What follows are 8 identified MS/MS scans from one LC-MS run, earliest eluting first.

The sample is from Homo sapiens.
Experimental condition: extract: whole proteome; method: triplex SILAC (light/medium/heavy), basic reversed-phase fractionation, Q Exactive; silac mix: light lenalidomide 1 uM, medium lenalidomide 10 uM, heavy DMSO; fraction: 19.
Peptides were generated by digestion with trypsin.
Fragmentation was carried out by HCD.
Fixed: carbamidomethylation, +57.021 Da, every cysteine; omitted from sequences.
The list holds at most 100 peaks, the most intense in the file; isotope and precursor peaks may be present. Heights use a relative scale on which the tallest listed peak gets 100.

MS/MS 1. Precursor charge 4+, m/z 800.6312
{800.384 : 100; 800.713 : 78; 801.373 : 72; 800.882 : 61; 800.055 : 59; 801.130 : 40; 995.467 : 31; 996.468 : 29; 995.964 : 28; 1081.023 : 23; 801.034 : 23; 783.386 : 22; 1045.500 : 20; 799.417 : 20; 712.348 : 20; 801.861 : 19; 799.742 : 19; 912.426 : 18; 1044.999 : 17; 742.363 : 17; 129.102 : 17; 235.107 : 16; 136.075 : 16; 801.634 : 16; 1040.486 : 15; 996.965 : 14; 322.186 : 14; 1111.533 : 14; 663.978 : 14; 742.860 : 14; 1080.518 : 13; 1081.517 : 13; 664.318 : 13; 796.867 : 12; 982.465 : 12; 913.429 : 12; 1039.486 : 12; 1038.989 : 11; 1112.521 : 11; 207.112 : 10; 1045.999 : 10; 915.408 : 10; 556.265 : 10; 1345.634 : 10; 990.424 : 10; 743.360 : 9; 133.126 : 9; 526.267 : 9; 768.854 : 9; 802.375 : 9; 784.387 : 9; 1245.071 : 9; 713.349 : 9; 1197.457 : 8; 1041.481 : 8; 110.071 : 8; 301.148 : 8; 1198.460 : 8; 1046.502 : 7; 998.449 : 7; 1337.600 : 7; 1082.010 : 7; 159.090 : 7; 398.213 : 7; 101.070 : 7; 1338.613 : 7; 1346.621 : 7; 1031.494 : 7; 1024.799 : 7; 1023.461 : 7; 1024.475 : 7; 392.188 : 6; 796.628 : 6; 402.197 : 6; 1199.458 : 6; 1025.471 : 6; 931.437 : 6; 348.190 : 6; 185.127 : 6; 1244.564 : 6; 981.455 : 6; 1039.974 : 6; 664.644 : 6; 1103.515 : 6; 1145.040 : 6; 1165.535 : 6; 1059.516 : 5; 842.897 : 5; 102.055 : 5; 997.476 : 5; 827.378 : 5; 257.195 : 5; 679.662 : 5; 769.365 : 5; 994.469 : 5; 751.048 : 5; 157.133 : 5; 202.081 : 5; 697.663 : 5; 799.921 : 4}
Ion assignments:
mz,ion
995.47,b17^2
996.47,b17^2 M+2
995.96,b17^2 M+1
1081.02,b19^2 M+1
783.39,y6
1045.50,b18^2 M+1
712.35,y5
912.43,y7
1045.00,b18^2
129.10,b2^2
136.08,imm. Y
1040.49,y8
996.97,b17^2 M+3
1111.53,y9
663.98,b17^3
1080.52,b19^2
1081.52,b19^2 M+2
664.32,b17^3 M+1
982.47,y17^2
913.43,y7 M+1
1046.00,b18^2 M+2
556.27,y9^2
526.27,y4
784.39,y6 M+1
713.35,y5 M+1
1041.48,y8 M+1
110.07,imm. H
1046.50,b18^2 M+3
1082.01,b19^2 M+3
159.09,imm. W
398.21,y3
101.07,imm. Q
1346.62,b12-18
1023.46,y8-17
1165.54,b9
102.06,imm. E
257.20,b2
Assignment: KKEYVELCDAAGRPDQEVAQEAWQNHK
Chance of being right: 99%
Cleavages seen: 11 of 26
Protein: Ubiquitin carboxyl-terminal hydrolase 11 (USP11, P51784)
Taxon: Homo sapiens
Measured neutral mass: 3198.496 Da

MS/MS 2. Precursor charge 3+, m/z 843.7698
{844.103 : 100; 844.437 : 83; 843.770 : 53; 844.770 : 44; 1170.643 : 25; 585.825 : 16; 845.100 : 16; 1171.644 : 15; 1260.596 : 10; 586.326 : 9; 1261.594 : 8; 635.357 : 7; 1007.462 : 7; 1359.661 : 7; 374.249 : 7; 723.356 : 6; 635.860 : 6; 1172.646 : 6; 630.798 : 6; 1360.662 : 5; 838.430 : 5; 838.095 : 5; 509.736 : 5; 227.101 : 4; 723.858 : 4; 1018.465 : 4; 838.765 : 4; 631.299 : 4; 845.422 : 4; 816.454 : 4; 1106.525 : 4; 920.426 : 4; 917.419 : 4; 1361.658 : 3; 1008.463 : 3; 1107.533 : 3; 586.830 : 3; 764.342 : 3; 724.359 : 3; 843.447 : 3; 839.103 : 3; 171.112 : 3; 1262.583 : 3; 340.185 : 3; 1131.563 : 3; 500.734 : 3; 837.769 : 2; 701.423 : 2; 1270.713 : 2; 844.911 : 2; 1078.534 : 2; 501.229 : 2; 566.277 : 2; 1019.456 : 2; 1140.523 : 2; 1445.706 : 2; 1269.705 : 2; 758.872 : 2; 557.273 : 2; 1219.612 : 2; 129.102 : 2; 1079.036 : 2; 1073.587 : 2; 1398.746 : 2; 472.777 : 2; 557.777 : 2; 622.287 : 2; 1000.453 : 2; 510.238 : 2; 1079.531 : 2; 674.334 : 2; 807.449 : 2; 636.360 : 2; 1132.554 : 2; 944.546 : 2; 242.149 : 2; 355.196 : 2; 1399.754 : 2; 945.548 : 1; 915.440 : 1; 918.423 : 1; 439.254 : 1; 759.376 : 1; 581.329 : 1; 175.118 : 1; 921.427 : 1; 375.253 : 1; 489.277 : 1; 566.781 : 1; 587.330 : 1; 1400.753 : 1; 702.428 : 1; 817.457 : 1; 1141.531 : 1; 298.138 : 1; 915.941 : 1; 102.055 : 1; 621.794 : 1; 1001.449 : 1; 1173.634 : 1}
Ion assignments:
mz,ion
844.10,precursor^3 M+1
844.44,precursor^3 M+2
843.77,precursor^3
844.77,precursor^3 M+3
1170.64,y10
585.83,y10^2
1171.64,y10 M+1
1260.60,b11
586.33,y10^2 M+1
1261.59,b11 M+1
635.36,y11^2
1359.66,b12
374.25,y3
635.86,y11^2 M+1
1172.65,y10 M+2
630.80,b11^2
1360.66,b12 M+1
838.43,precursor-17^3 M+1
838.10,precursor-17^3
509.74,b9^2
227.10,internal PE
1018.47,b9
838.77,precursor-17^3 M+2
631.30,b11^2 M+1
816.45,y7
917.42,b8
1361.66,b12 M+2
586.83,y10^2 M+2
839.10,precursor-17^3 M+3
1131.56,b10
500.73,b9-18^2
837.77,precursor-18^3
701.42,y6
1270.71,y11 M+1
1078.53,b19^2
566.28,b10^2
1269.71,y11
557.27,b10-18^2
1079.04,b19^2 M+1
1073.59,y9
1398.75,y12
472.78,y8^2
557.78,b10-18^2 M+1
622.29,b11-17^2
1000.45,b9-18
510.24,b9^2 M+1
1079.53,b19^2 M+2
674.33,b6
636.36,y11^2 M+2
944.55,y8
355.20,internal PEK
1399.75,y12 M+1
945.55,y8 M+1
918.42,b8 M+1
439.25,internal IEVP
175.12,y1
375.25,y3 M+1
489.28,y4
566.78,b10^2 M+1
587.33,y10^2 M+3
1400.75,y12 M+2
702.43,y6 M+1
817.46,y7 M+1
102.06,imm. E
621.79,b11-18^2
1001.45,b9-18 M+1
Assignment: NRFGAQQDTIEVPEKDLVDKAR
Chance of being right: 99%
Cleavages seen: 13 of 21
Protein: DNA replication licensing factor MCM2 (MCM2, P49736)
Taxon: Homo sapiens
Measured neutral mass: 2528.288 Da

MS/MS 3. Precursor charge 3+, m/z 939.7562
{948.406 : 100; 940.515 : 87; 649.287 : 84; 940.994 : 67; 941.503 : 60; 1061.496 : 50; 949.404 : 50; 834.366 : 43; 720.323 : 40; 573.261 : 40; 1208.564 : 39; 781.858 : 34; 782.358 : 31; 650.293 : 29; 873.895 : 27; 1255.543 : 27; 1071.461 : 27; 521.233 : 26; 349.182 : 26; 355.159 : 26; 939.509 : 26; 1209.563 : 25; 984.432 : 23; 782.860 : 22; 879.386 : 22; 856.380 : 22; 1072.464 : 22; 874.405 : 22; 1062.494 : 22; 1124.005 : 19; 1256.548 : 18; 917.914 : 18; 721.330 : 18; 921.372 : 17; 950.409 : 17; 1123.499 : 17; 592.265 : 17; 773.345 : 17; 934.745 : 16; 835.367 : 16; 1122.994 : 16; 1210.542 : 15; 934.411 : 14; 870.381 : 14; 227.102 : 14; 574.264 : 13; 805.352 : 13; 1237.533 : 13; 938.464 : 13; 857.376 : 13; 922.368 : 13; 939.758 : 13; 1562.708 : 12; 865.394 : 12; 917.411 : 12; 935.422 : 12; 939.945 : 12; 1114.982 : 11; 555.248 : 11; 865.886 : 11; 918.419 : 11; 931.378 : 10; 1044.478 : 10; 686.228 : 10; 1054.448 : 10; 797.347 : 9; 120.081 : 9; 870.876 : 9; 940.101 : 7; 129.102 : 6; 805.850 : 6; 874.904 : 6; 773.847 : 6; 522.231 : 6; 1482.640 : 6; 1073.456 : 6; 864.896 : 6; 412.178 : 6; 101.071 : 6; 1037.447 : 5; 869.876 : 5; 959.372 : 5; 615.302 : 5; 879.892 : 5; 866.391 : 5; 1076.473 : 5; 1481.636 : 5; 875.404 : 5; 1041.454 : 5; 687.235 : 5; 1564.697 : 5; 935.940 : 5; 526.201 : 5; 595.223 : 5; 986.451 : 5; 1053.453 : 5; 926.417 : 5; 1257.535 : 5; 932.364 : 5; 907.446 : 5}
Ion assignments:
mz,ion
948.41,y10
649.29,y7
1061.50,y11
949.40,y10 M+1
834.37,y9
720.32,y8
573.26,b6
1208.56,y12
781.86,y15^2
782.36,y15^2 M+1
650.29,y7 M+1
873.90,y17^2
1255.54,b13
1071.46,b11
521.23,y5
349.18,y3
355.16,b8-18^2
1209.56,y12 M+1
984.43,b10
782.86,y15^2 M+2
856.38,b9
1072.46,b11 M+1
1062.49,y11 M+1
1124.01,y22^2 M+2
1256.55,b13 M+1
917.91,y18^2 M+1
721.33,y8 M+1
950.41,y10 M+2
1123.50,y22^2 M+1
592.27,y6
773.35,y15-17^2
835.37,y9 M+1
1122.99,y22^2
870.38,b17-17^2
227.10,internal PE
574.26,b6 M+1
805.35,b16^2
1237.53,b13-18
857.38,b9 M+1
939.76,precursor^3
1562.71,y15
865.39,y17-17^2
917.41,y18^2
555.25,b6-18
918.42,y18^2 M+2
931.38,y10-17
1044.48,y11-17
1054.45,b11-17
120.08,imm. F
870.88,b17-17^2 M+1
805.85,b16^2 M+1
773.85,y15-17^2 M+1
522.23,y5 M+1
1482.64,b15 M+1
864.90,y17-18^2
412.18,internal PGEQ
101.07,imm. Q
1037.45,y20-17^2
869.88,b17-18^2
1076.47,b21-17^2
1481.64,b15
1053.45,b11-18
926.42,b18-18^2
Assignment: TN[+0.9840]GKGNPGEQSPSPEQFINNAGAGDSSR
Chance of being right: 90%
Close rivals: TNGKGN[+0.9840]PGEQSPSPEQFINNAGAGDSSR - 5%
Same sequence; the site is what is uncertain.
Cleavages seen: 15 of 27
Protein: Centrosomal protein of 41 kDa (CEP41, Q9BYV8)
Taxon: Homo sapiens
Measured neutral mass: 2816.247 Da

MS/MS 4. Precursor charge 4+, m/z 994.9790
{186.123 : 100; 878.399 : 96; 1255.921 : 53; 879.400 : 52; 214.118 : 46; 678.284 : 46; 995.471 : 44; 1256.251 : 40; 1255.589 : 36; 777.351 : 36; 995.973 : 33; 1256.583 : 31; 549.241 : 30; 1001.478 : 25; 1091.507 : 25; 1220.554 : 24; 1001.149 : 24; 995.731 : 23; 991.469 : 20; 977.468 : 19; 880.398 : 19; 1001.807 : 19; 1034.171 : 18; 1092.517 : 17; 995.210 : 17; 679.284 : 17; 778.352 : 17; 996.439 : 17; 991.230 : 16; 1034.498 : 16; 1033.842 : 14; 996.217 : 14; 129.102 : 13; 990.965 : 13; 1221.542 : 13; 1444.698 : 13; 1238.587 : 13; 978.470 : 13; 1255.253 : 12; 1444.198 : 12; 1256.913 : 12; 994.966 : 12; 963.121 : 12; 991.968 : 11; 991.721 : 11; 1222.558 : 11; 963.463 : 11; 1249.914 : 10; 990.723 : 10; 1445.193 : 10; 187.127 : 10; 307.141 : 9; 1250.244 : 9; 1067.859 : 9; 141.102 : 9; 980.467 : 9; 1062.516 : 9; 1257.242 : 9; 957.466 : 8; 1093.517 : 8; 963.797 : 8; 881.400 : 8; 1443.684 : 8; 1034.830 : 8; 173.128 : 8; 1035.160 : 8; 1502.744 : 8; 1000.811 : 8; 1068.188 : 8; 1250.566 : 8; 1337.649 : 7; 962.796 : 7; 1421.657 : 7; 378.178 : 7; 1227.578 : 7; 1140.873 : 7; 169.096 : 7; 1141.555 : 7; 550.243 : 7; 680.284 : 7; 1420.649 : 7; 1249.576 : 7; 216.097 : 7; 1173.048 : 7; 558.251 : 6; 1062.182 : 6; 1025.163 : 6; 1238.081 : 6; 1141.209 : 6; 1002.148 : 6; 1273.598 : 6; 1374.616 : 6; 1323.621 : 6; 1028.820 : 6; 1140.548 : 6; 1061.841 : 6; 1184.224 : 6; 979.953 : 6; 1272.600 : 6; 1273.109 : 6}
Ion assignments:
mz,ion
186.12,a2
878.40,y8
1255.92,y33^3 M+2
879.40,y8 M+1
214.12,b2
678.28,y6
1256.25,y33^3 M+3
1255.59,y33^3 M+1
777.35,y7
549.24,y5
1001.48,b26^3 M+2
1091.51,y10
1220.55,y11
1001.15,b26^3 M+1
977.47,y9
880.40,y8 M+2
1001.81,b26^3 M+3
1034.17,b27^3 M+1
1092.52,y10 M+1
679.28,y6 M+1
778.35,y7 M+1
1034.50,b27^3 M+2
1033.84,b27^3
129.10,y1-18
990.97,precursor-17^4 M+1
1238.59,y22^2 M+1
978.47,y9 M+1
1255.25,y33^3
990.72,precursor-17^4
187.13,a2 M+1
307.14,y2
1093.52,y10 M+2
881.40,y8 M+3
1443.68,b25^2
1034.83,b27^3 M+3
1502.74,b13
1000.81,b26^3
962.80,b25^3
1421.66,y13 M+1
378.18,y3
1227.58,b11-18
1140.87,y30^3 M+1
550.24,y5 M+1
680.28,y6 M+2
1420.65,y13
216.10,internal SQ
558.25,b5
1238.08,y22^2
1141.21,y30^3 M+2
1374.62,b12
1140.55,y30^3
Assignment: NVSQESLETKEEKPEETPKMELSLENVTVEGNACK
Chance of being right: 99%
Cleavages seen: 14 of 34
Protein: Telomere-associated protein RIF1 (RIF1, Q5UIP0)
Taxon: Homo sapiens
Measured neutral mass: 3975.887 Da

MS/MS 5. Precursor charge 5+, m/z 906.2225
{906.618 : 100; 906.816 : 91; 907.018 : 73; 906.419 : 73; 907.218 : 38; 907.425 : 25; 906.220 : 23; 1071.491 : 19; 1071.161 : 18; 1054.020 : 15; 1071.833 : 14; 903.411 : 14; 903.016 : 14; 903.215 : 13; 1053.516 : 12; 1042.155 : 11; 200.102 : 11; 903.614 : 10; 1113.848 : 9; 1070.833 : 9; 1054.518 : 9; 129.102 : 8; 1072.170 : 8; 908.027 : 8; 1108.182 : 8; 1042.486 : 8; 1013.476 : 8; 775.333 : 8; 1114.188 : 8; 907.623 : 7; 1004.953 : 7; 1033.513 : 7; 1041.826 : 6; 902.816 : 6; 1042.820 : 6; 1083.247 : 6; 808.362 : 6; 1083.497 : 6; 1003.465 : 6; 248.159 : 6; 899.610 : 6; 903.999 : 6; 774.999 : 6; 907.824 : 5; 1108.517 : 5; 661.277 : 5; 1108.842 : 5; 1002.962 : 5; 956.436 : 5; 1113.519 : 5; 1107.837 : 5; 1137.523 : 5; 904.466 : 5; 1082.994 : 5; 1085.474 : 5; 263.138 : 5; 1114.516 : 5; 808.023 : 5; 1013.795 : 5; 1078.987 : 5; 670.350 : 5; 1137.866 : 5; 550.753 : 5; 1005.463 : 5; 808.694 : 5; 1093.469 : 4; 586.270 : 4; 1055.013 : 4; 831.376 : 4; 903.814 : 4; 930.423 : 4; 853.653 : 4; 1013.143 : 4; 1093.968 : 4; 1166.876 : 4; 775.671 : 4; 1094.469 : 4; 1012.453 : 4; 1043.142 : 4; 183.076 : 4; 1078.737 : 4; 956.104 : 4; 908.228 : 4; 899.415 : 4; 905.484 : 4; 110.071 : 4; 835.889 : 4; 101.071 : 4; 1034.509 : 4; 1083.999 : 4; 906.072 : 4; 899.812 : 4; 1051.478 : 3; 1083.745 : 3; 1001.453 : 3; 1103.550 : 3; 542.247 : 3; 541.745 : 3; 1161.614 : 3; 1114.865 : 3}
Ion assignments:
mz,ion
906.62,precursor^5 M+2
906.82,precursor^5 M+3
906.42,precursor^5 M+1
906.22,precursor^5
1071.49,y28^3 M+2
1071.16,y28^3 M+1
1054.02,y18^2 M+1
1071.83,y28^3 M+3
903.41,precursor-17^5 M+3
903.02,precursor-17^5 M+1
903.22,precursor-17^5 M+2
1053.52,y18^2
1042.16,y27^3 M+1
200.10,b2
1113.85,y29^3 M+1
1070.83,y28^3
1054.52,y18^2 M+2
129.10,y1-18
1042.49,y27^3 M+2
775.33,b21^3 M+1
1114.19,y29^3 M+2
1033.51,y9
1041.83,y27^3
902.82,precursor-17^5
1042.82,y27^3 M+3
808.36,b22^3 M+1
248.16,y2
775.00,b21^3
1113.52,y29^3
904.47,y8
1114.52,y29^3 M+3
808.02,b22^3
670.35,b6
550.75,b10-18^2
808.69,b22^3 M+2
1093.47,b20^2
586.27,b11-18^2
1055.01,y18^2 M+3
930.42,b8
1093.97,b20^2 M+1
775.67,b21^3 M+2
1094.47,b20^2 M+2
183.08,b2-17
110.07,imm. H
101.07,imm. Q
1034.51,y9 M+1
1161.61,y10
Assignment: AQQDKVMETSAQSSGDHQEQHVSVQEMQELKETLNQAETK
Chance of being right: 99%
Cleavages seen: 13 of 39
Protein: Nucleoprotein TPR (TPR, P12270)
Taxon: Homo sapiens
Measured neutral mass: 4526.076 Da

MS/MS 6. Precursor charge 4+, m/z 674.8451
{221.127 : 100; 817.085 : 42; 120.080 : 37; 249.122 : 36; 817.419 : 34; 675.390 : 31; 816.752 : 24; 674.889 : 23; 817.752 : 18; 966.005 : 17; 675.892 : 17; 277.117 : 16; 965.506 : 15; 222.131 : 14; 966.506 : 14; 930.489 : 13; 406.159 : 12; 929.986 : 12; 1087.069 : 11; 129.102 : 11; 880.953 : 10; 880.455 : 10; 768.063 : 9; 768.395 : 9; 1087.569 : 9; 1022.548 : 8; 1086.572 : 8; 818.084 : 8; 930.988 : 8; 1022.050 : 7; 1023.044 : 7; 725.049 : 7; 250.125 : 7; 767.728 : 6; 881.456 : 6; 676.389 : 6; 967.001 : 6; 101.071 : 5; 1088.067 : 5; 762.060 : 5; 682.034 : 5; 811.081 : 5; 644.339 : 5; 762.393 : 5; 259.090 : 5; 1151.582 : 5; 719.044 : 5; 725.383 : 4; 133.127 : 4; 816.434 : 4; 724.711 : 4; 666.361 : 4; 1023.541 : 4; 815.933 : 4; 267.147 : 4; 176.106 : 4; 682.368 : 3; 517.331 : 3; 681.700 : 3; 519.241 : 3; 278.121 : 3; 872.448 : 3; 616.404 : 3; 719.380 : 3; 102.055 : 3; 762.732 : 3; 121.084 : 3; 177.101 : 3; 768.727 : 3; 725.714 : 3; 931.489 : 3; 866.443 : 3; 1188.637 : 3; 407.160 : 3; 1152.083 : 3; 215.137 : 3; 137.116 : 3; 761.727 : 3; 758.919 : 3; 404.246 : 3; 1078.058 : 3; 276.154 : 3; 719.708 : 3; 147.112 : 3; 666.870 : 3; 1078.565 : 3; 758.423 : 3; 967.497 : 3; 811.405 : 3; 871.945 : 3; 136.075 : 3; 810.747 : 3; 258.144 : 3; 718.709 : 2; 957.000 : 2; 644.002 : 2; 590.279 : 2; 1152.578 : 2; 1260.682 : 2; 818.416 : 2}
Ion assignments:
mz,ion
221.13,a2
817.09,y21^3 M+1
120.08,imm. F
249.12,b2
817.42,y21^3 M+2
816.75,y21^3
817.75,y21^3 M+3
966.01,y17^2 M+1
277.12,internal FE
965.51,y17^2
222.13,a2 M+1
966.51,y17^2 M+2
930.49,y16^2 M+1
406.16,internal FEE
929.99,y16^2
1087.07,y19^2 M+1
129.10,y1-18
880.95,y15^2 M+1
880.46,y15^2
768.06,y20^3 M+1
768.40,y20^3 M+2
1087.57,y19^2 M+2
1022.55,y18^2 M+1
1086.57,y19^2
930.99,y16^2 M+2
1022.05,y18^2
1023.04,y18^2 M+2
725.05,y19^3 M+1
250.13,b2 M+1
767.73,y20^3
881.46,y15^2 M+2
967.00,y17^2 M+3
101.07,imm. Q
1088.07,y19^2 M+3
682.03,y18^3 M+1
644.34,y17^3 M+1
259.09,internal EE
725.38,y19^3 M+2
816.43,y14^2 M+1
724.71,y19^3
1023.54,y18^2 M+3
815.93,y14^2
682.37,y18^3 M+2
517.33,y4
681.70,y18^3
519.24,internal FEEL
278.12,internal FE M+1
872.45,y15-17^2 M+1
616.40,y5
102.06,imm. E
121.08,imm. F M+1
768.73,y20^3 M+3
725.71,y19^3 M+3
931.49,y16^2 M+3
1188.64,y10
407.16,internal FEE M+1
758.92,y13^2 M+1
404.25,y3
276.15,y2
147.11,y1
758.42,y13^2
871.95,y15-17^2
258.14,y2-18
644.00,y17^3
Assignment: TFFEELAVEDKQAGEEEKVLKEK
Chance of being right: 99%
Cleavages seen: 15 of 22
Protein: ATP-binding cassette sub-family F member 1 (ABCF1, Q8NE71)
Taxon: Homo sapiens
Measured neutral mass: 2695.351 Da

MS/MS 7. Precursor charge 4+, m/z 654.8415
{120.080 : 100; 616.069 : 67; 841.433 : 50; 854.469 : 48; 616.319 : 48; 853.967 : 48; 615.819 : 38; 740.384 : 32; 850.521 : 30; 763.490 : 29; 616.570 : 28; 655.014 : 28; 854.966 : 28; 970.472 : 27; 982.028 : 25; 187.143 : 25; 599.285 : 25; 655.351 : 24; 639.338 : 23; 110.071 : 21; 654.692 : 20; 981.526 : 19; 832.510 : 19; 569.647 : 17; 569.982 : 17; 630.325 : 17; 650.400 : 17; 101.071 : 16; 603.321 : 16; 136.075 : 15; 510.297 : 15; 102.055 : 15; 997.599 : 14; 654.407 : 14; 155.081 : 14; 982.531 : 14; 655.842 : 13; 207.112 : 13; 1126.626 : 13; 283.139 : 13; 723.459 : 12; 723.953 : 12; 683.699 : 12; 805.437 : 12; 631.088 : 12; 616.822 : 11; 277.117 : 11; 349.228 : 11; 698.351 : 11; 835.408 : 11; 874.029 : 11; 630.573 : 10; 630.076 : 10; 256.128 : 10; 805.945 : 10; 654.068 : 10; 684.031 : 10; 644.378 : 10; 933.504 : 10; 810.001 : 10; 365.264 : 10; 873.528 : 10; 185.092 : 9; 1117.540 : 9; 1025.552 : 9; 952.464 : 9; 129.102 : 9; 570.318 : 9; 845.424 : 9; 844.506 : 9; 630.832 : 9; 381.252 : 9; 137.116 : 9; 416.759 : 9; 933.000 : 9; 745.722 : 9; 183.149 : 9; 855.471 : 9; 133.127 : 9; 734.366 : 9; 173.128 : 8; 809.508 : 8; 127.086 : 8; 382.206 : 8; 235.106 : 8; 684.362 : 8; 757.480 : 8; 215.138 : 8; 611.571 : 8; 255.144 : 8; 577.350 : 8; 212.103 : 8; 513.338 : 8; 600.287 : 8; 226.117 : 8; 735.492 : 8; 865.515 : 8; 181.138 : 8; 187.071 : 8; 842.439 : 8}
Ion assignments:
mz,ion
120.08,imm. F
616.07,y24^4 M+1
854.47,y15^2 M+1
616.32,y24^4 M+2
853.97,y15^2
615.82,y24^4
616.57,y24^4 M+3
854.97,y15^2 M+2
982.03,y18^2 M+1
599.29,y5
110.07,imm. H
981.53,y18^2
569.65,y15^3
569.98,y15^3 M+1
630.33,y25^4 M+1
102.06,imm. E
982.53,y18^2 M+2
283.14,internal GPGA
683.70,y19^3
805.44,y14^2
698.35,y6
630.57,y25^4 M+2
630.08,y25^4
256.13,internal PGT
805.95,y14^2 M+1
684.03,y19^3 M+1
933.50,y17^2 M+1
129.10,a2
570.32,y15^3 M+2
933.00,y17^2
745.72,y21^3
855.47,y15^2 M+3
382.21,b5
684.36,y19^3 M+2
212.10,internal GPG
600.29,y5 M+1
226.12,internal PGA
Assignment: VGPGAGESPGTPPFRVIGELVGHTER
Chance of being right: 99%
Cleavages seen: 10 of 25
Protein: Gem-associated protein 5 (GEMIN5, Q8TEQ6)
Taxon: Homo sapiens
Measured neutral mass: 2615.337 Da

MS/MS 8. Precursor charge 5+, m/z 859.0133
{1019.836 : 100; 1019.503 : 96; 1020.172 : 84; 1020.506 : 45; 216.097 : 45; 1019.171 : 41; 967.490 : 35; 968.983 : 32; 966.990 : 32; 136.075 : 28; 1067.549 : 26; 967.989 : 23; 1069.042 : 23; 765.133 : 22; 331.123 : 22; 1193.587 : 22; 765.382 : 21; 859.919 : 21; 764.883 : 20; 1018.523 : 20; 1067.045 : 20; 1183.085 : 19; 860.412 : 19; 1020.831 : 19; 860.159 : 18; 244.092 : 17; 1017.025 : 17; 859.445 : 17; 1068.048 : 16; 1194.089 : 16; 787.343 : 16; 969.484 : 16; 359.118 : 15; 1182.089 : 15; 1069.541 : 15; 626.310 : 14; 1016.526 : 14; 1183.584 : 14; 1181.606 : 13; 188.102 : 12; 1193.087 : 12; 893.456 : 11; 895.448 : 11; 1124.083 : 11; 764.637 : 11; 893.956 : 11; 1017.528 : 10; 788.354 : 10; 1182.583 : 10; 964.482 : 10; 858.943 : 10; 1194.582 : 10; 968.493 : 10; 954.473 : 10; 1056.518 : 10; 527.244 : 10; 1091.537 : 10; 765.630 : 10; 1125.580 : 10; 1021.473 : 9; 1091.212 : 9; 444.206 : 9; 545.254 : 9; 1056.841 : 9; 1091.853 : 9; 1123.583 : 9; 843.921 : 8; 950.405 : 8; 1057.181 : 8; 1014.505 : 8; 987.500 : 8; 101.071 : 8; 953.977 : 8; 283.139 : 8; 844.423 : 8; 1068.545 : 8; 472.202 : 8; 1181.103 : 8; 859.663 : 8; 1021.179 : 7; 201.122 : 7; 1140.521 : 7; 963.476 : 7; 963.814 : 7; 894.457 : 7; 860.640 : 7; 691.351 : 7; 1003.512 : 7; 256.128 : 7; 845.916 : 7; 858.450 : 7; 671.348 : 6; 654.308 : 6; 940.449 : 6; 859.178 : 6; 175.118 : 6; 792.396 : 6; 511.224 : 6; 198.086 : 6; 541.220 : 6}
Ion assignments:
mz,ion
1019.84,y27^3 M+2
1019.50,y27^3 M+1
1020.17,y27^3 M+3
216.10,a2
1019.17,y27^3
136.08,imm. Y
331.12,a3
1193.59,y21^2 M+1
244.09,b2
1194.09,y21^2 M+2
787.34,b7
359.12,b3
1193.09,y21^2
1194.58,y21^2 M+3
954.47,y17^2 M+1
444.21,a4
950.41,b8
101.07,imm. Q
953.98,y17^2
283.14,internal PAN
472.20,b4
1140.52,y10
691.35,y12^2
671.35,internal PANLQF
654.31,b6-18
175.12,y1
541.22,b5-18
Assignment: NEDLSLDYASQPANLQFPHIMPLAEDIKGSCFQSGNKR
Chance of being right: 90%
Cleavages seen: 11 of 37
Protein: BTB/POZ domain-containing protein KCTD20 (KCTD20, Q7Z5Y7)
Taxon: Homo sapiens
Measured neutral mass: 4290.030 Da